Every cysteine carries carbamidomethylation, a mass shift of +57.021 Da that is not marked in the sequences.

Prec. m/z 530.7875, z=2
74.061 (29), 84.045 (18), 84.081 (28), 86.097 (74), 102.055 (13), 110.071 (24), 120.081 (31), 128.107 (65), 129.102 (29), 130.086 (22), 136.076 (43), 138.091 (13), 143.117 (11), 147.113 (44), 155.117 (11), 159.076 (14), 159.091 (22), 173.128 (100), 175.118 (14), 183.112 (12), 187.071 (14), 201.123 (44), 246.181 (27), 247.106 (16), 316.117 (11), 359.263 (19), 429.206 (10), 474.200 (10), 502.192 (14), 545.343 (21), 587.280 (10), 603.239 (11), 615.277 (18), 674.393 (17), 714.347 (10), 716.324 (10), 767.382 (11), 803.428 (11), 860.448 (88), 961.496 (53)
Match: VTGEEWLVK (almost certain)
Bond coverage: 7 of 8; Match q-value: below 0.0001; Neutral mass: 1059.560 Da; Order not fixed by the main ion series: none
Assigned peaks: 147.113 is y1, 246.181 is y2, 359.263 is y3, 545.343 is y4, 803.428 is y6, 860.448 is y7, 961.496 is y8, 201.123 is b2, 129.102 is y1-H2O, 130.086 is y1-NH3, 183.112 is b2-H2O, 173.128 is a2, 159.076 is internal TG, 187.071 is internal GE, 502.192 is internal GEEW, 74.061 is imm(T), 84.045 is imm(E-H2O), 84.081 is imm(K-NH3), 86.097 is imm(L/I), 102.055 is imm(E), 159.091 is imm(W)

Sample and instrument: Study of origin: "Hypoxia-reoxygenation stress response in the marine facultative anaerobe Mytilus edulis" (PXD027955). Sampled organism(s): Mytilus edulis. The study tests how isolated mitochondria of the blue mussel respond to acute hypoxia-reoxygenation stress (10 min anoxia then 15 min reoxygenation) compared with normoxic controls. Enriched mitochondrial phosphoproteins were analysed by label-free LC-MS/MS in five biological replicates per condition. Recorded for this sample: material: digestive gland mitochondria; extract: phosphoprotein enrichment; treatment: normoxic control. Peptides were produced with trypsin as the protease. Recorded on Q Exactive.